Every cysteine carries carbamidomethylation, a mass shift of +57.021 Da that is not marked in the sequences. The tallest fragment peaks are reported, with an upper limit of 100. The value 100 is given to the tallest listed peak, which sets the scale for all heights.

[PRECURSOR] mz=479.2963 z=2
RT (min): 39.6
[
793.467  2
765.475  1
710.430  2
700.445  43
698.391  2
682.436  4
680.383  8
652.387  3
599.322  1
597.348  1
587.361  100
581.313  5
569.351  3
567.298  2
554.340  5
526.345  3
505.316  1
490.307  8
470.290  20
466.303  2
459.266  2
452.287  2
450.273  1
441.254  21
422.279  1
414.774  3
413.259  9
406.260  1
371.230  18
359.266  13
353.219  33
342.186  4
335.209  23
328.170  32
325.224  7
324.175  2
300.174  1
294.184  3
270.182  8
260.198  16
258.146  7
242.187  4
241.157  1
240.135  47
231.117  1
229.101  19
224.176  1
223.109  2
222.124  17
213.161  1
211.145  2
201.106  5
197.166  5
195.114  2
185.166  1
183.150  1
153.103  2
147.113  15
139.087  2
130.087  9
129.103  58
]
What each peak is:
| m/z | ion |
|---|---|
| 147.113 | y1 +K |
| 260.198 | y2 +L |
| 359.266 | y3 +V |
| 490.307 | y4 +M |
| 587.361 | y5 +P |
| 294.184 | y5++ |
| 700.445 | y6 +L |
| 414.774 | y7++ +K |
| 258.146 | b2 +EK |
| 371.230 | b3 +L |
| 599.322 | b5 +PM |
| 698.391 | b6 +V |
| 129.103 | y1-H2O |
| 130.087 | y1-NH3 |
| 242.187 | y2-H2O |
| 406.260 | y7-NH3++ |
| 240.135 | b2-H2O |
| 353.219 | b3-H2O |
| 450.273 | b4-H2O |
| 581.313 | b5-H2O |
| 680.383 | b6-H2O |
| 793.467 | b7-H2O |
| 470.290 | prec-H2O++ |
| 183.150 | LP-CO internal |
| 185.166 | VL-CO internal |
| 201.106 | PM-CO internal |
| 211.145 | LP internal |
| 213.161 | VL internal |
| 229.101 | PM internal |
| 231.117 | MV internal |
| 328.170 | PMV internal |
| 342.186 | LPM internal |
| 441.254 | LPMV internal |
Call: EKLPMVLK
Probability: 99%
Could also be: -
Mods: none
Error: +5.4 ppm
Matched intensity: 82%
Bonds covered: 7 of 7
From protein: Signal peptide peptidase-like 2B (SPPL2B, Q8TCT7)
Residues: 391-398
Taxon: Homo sapiens
Precursor neutral mass: 956.578 Da
Residues the ladder does not order: none

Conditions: Organism: Homo sapiens. Proteolysis: trypsin. Fragmented by HCD.